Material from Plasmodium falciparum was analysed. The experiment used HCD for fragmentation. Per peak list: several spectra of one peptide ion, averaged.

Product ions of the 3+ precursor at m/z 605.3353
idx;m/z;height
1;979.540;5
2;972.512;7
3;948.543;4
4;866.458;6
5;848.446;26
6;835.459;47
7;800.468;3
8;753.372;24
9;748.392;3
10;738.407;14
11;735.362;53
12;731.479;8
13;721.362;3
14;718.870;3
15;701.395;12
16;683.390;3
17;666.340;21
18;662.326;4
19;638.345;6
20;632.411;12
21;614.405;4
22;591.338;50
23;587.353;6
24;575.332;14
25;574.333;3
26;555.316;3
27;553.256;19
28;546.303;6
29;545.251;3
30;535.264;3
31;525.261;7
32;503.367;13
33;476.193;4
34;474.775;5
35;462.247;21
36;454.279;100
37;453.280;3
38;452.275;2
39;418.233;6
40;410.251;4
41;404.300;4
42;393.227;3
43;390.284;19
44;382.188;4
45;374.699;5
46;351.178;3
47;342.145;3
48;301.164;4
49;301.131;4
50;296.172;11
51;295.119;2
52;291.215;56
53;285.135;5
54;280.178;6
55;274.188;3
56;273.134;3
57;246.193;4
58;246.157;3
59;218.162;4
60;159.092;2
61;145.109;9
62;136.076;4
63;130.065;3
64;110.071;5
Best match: (+144.10)-TFC(+57.02)LSILPFHYK(+144.10) - secure
Mods: an iTRAQ 4-plex tag on the N-terminus, carbamidomethylation on C3 and an iTRAQ 4-plex tag on K12 | Formula: C82[13C]6H132N18[15N]2O19S | Explained intensity: 72% | Bonds covered: 11 of 11 | Order not shown by the fragments: none
Assigned peaks:
291.215 y1
454.279 y2
591.338 y3
296.172 y3++
738.407 y4
835.459 y5
418.233 y5++
948.543 y6
474.775 y6++
246.157 b1
393.227 b2
553.256 b3
666.340 b4
753.372 b5
866.458 b6
979.540 b7
274.188 y1-NH3
735.362 b5-H2O
848.446 b6-H2O
218.162 a1
525.261 a3
638.345 a4
273.134 internal HY-CO
285.135 internal FH
301.131 internal HY
382.188 internal PFH
545.251 internal PFHY
110.071 immonium H
136.076 immonium Y
145.109 intact tag